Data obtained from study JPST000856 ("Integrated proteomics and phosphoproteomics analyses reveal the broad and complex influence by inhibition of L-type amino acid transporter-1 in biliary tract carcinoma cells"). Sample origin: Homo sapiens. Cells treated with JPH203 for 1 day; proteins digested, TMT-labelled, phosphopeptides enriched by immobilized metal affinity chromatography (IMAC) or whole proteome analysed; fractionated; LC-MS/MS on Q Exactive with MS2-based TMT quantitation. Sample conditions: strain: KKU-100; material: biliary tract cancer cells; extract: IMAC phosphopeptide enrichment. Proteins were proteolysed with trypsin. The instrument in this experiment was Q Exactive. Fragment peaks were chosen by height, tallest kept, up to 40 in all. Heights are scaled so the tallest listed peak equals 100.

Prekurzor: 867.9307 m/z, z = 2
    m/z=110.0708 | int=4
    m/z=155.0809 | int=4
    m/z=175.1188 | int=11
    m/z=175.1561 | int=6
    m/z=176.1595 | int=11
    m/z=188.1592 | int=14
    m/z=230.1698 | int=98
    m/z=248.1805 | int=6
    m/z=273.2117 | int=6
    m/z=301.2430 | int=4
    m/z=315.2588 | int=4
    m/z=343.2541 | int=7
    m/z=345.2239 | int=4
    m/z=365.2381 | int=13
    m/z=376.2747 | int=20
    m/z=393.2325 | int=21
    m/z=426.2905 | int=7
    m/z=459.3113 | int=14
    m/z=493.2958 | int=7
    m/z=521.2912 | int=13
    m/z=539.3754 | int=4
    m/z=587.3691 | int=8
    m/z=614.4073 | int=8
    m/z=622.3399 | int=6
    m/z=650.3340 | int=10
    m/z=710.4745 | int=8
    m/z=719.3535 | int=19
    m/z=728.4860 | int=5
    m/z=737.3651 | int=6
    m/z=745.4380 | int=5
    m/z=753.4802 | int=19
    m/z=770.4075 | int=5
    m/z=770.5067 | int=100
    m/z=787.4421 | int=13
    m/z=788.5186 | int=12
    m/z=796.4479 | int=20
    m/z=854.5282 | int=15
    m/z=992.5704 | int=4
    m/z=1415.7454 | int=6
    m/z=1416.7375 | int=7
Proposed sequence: [+229.1629]-YQES[+79.9663]PGIQM[+15.9949]K[+229.1629]
Est. probability: 99%
Chemical formula: C67[13C]8H122N15[15N]2O25PS | Monoisotopic mass: 1733.8465 Da | Error: +0.2 ppm | Matched intensity: 44% | Cleavages seen: 4 of 9 | Source protein: Probable ATP-dependent RNA helicase DDX20 (DDX20, Q9UHI6) | Position in protein: 711-720 | Stretches of unproven order: S4-M9
Ions assigned: 230.1698 [intact tag], 393.2325 [b1], 376.2747 [y1], 719.3535 [b4-H3PO4], 854.5282 [y6-CH4SO], 459.3113 [y2-CH4SO], 521.2912 [b2], 365.2381 [a1], 650.3340 [b3], 587.3691 [y3-CH4SO], 493.2958 [a2], 622.3399 [a3]